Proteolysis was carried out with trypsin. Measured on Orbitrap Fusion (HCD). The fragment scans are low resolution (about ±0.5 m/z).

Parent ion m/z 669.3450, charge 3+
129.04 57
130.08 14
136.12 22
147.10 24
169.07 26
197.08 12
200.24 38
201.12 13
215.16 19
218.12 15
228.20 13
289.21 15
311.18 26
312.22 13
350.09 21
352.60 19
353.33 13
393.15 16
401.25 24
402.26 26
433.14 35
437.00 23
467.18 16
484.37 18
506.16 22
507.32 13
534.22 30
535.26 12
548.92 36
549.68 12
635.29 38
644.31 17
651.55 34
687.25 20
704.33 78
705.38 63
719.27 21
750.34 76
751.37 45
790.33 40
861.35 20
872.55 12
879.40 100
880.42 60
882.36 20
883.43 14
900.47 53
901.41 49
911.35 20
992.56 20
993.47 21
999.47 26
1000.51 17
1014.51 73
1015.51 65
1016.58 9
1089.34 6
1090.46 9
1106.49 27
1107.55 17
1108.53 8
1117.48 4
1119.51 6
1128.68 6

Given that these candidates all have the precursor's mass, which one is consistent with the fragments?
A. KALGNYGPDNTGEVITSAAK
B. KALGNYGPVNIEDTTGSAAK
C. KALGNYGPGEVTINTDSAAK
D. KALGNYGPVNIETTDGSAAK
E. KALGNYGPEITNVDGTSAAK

The answer is B.

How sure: 99%
Identified fragments: y1-H2O = 129.04 | immonium Y = 136.12 | y1 = 147.10 | b2 or y2-H2O = 200.24 | y2 = 218.12 | y3 = 289.21 | b7++ = 352.60 | b8++ = 401.25 | y5 = 433.14 | b5 = 484.37 | y6 = 534.22 | y6 isotope = 535.26 | y7 = 635.29 | y13++ = 651.55 | b7 = 704.33 | y8 = 750.34 | y8 isotope = 751.37 | y9-H2O = 861.35 | y9 = 879.40 | y9 isotope = 880.42 | b9-H2O = 882.36 | b9 = 900.47 | y10 = 992.56 | b10 = 1014.51 | y11-NH3 = 1089.34 | y11 = 1106.49 | y11 isotope = 1107.55